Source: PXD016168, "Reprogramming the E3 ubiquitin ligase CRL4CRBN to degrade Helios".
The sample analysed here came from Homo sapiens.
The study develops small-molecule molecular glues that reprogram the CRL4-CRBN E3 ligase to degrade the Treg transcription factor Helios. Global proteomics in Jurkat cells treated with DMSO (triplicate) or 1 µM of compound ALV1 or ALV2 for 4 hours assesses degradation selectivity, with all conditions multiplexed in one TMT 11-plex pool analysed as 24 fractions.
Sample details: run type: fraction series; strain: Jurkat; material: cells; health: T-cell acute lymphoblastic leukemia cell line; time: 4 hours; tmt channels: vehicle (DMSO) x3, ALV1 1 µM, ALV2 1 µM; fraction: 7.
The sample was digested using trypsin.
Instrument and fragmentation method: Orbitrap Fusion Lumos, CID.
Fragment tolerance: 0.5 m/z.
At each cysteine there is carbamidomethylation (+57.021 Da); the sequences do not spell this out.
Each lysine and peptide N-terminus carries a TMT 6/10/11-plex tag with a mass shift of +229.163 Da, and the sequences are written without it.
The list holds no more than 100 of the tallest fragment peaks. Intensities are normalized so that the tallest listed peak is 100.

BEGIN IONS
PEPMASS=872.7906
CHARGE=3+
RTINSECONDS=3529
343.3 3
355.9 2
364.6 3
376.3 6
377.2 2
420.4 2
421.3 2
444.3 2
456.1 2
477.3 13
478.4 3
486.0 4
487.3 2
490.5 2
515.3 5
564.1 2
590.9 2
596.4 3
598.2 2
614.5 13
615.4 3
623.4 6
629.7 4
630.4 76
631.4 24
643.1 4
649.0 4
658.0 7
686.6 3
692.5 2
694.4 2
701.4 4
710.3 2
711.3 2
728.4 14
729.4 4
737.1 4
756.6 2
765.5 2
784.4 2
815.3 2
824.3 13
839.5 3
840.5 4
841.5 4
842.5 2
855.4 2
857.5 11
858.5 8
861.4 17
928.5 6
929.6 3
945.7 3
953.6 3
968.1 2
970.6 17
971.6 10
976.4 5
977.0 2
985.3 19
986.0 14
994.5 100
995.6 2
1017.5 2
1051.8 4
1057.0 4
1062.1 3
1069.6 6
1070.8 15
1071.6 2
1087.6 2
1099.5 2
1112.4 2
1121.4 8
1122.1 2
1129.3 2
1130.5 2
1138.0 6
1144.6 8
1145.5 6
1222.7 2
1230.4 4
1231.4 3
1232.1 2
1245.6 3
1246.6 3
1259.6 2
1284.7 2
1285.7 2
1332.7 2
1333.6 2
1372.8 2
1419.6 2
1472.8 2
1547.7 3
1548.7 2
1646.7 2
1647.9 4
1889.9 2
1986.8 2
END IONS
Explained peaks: y1 (376.3), y2 (477.3), y3 (614.5), y4 (728.4), y5 (857.5), y6 (970.6), y7 (1069.6), y9 (1284.7), y9++ (643.1), y10++ (686.6), y11 (1472.8), y11++ (737.1), y16 (1889.9), y16++ (945.7), y17++ (994.5), b1 (343.3), b2 (444.3), b3 (515.3), b4 (630.4), b6 (784.4), b7 (841.5), b8 (928.5), b10 (1144.6), b11 (1245.6), b11++ (623.4), b12 (1332.7), b14 (1547.7), b15 (1646.7), b15++ (824.3), b19++ (1070.8), b20++ (1121.4), y3-H2O (596.4), y5-H2O (839.5), y5-NH3 (840.5), y6-NH3 (953.6), b14-H2O++ (765.5), y17-H2O++ or y17-NH3++ (985.3), y1 isotope (377.2), y2 isotope (478.4), y3 isotope (615.4), b4 isotope (631.4), y4 isotope (729.4), b7 isotope (842.5), b8 isotope (929.6), y6 isotope (971.6), b10 isotope (1145.5), b11 isotope (1246.6), y9 isotope (1285.7), b14 isotope (1548.7)
Putative peptide: LTADPGGSSETSSQVLENHTK
Estimated probability: 0.99
Not ruled out: none
Modified residues: only the fixed ones
Elemental formula: C104[13C]8H184N28[15N]2O41
Monoisotopic mass: 2615.3444 Da
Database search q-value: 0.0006
Source protein: DNA repair protein complementing XP-C cells (XPC, Q01831)
Position in protein: 339-359
Protein's organism: Homo sapiens
Residues whose order the peaks leave open: S9-E10, S13-Q14